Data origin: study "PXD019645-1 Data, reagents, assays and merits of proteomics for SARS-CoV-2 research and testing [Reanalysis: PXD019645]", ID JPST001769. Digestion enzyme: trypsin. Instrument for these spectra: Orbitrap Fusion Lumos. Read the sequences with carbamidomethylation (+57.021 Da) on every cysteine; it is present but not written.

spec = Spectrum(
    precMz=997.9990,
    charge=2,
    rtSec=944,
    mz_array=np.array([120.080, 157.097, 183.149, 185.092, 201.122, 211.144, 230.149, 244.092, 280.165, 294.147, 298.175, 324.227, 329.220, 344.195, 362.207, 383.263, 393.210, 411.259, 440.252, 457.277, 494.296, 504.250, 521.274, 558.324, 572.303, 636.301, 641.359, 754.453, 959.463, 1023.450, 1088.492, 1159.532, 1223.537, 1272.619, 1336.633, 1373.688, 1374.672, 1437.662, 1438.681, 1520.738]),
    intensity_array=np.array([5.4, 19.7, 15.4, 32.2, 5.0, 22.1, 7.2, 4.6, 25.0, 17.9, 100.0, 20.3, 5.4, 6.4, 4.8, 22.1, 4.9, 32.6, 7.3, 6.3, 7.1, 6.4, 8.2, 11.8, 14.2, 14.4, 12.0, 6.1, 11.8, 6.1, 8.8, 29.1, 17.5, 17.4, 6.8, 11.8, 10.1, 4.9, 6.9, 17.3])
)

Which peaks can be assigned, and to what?
294.147 y2 +M(+15.99)K; 521.274 y4 +QV; 636.301 y5 +D; 1023.450 y8 +NCI; 1223.537 y10 +AE; 1437.662 y12 +TL; 185.092 b2 +SP; 298.175 b3 +L; 411.259 b4 +L; 558.324 b5 +F; 230.149 y2-CH4SO; 329.220 y3-CH4SO; 457.277 y4-CH4SO; 504.250 y4-NH3; 572.303 y5-CH4SO; 959.463 y8-CH4SO; 1159.532 y10-CH4SO; 1272.619 y11-CH4SO; 1520.738 y13-CH4SO; 280.165 b3-H2O; 641.359 b6-H2O; 754.453 b7-H2O; 157.097 a2; 383.263 a4; 183.149 internal PL-CO; 211.144 internal PL; 244.092 internal EN; 324.227 internal PLL; 344.195 internal LFT-H2O; 362.207 internal LFT; 120.080 Imm-F

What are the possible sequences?
* SPLLFTLAENCIDQVM(+15.99)K (99%)

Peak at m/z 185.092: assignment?
The signal at m/z 185.092 corresponds to b2, namely the first 2 residues (SP), charge 1+.

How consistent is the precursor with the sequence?
m/z (calc) = 997.9999; error = -0.9 ppm.

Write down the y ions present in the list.
y2, y4, y5, y8, y10 and y12.

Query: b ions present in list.
b2, b3, b4 and b5.